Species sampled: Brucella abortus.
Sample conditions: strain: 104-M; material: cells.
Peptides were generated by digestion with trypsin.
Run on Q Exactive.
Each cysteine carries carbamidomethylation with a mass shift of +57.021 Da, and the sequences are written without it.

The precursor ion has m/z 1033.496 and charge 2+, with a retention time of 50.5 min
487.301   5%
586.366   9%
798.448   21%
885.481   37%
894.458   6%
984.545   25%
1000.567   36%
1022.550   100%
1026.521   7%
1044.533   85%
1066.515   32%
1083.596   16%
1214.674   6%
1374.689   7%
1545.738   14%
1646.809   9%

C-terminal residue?
Residue: arginine (R).

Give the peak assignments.
487.301 is y_5, 586.366 is y_6, 798.448 is y_8, 885.481 is y_9, 984.545 is y_10, 1083.596 is y_11, 1214.674 is y_12, 1374.689 is y_13, 1545.738 is y_15, 1646.809 is y_16

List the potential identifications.
ANYATGNCMVVSPDVGGVVR
Chance of being right: 0.99

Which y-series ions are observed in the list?
y5, y6, y8, y9, y10, y11, y12, y13, y15 and y16.

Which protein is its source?
Ribose-phosphate pyrophosphokinase (prsA, Q57BY4), residues 154 to 173.